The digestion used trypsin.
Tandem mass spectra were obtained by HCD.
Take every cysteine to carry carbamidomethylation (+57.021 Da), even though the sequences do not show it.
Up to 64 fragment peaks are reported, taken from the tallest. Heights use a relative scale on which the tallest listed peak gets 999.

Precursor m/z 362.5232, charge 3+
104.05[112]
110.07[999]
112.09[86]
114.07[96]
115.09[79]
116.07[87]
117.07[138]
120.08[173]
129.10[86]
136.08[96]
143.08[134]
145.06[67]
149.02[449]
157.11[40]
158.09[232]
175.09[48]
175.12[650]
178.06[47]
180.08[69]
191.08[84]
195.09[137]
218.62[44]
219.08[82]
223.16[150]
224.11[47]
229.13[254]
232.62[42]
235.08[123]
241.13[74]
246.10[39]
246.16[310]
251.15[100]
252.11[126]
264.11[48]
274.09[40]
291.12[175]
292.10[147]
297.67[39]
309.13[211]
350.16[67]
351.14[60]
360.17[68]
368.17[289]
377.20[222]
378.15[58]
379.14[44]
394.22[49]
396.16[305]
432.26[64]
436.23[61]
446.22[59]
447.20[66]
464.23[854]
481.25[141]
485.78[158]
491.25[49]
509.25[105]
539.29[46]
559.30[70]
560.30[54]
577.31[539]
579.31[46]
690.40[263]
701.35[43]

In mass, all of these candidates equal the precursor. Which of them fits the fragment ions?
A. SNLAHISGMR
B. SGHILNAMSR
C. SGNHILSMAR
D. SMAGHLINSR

Answer C: SGNHILSMAR. Count the b and y ions that match: 1 for A, 4 for B, 10 for C and 2 for D.

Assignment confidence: confident
Marked peaks:
ion	m/z
y(1)	175.12
y(2)	246.16
y(3)	377.20
y(4)	464.23
y(4)++	232.62
y(5)	577.31
y(6)	690.40
b(2)	145.06
b(4)	396.16
b(5)	509.25
y(1)-H2O	157.11
y(1)-NH3	158.09
y(2)-NH3	229.13
y(3)-NH3	360.17
y(4)-H2O	446.22
y(4)-NH3	447.20
y(5)-H2O	559.30
b(4)-H2O	378.15
b(4)-NH3	379.14
a(2)	117.07
a(4)	368.17
a(5)	481.25
internal-SM-CO	191.08
internal-SM	219.08
internal-HI-CO	223.16
internal-NH-CO	224.11
internal-HI	251.15
internal-NH	252.11
internal-GNH	309.13
immonium M	104.05
immonium H	110.07
immonium R-NH3	112.09